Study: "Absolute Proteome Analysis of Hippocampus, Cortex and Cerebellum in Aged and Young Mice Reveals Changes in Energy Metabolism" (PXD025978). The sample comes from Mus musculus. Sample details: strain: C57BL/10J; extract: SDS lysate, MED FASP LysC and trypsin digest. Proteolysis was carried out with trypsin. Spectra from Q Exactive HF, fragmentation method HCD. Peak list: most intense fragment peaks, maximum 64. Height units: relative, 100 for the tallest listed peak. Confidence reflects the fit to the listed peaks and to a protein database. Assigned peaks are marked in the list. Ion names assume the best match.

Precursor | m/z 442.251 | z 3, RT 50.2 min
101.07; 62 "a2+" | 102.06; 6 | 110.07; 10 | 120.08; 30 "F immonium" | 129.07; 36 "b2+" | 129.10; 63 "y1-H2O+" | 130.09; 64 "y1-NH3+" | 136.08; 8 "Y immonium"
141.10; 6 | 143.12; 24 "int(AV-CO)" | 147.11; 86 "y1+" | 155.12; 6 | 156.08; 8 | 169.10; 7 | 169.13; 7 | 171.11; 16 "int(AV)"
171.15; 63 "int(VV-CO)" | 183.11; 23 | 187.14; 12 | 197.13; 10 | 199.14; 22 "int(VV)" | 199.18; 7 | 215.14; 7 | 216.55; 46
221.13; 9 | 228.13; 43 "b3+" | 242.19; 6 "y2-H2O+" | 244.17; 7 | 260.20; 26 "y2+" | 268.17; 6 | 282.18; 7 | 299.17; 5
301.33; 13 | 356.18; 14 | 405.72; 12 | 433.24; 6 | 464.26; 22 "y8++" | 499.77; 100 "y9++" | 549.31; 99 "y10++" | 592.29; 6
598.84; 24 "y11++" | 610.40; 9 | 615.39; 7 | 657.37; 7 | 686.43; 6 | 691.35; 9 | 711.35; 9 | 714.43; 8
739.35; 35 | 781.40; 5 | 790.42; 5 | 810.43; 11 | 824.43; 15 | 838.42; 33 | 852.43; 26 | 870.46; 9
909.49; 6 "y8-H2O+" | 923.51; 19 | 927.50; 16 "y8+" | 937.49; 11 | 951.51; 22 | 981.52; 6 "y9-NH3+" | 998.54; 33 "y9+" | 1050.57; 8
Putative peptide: GAVVAGSRGYFLK
Reliability: 99%
Modified residues: none
Formula: C61H97N17O16
Intensity explained: 63%
Bonds covered: 6 of 12
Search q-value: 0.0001
Protein: Serine--tRNA ligase, cytoplasmic (Sars1, P26638)
Species: Mus musculus
Observed mass: 1323.731 Da
Stretches of unproven order: G1-A2, G6-F11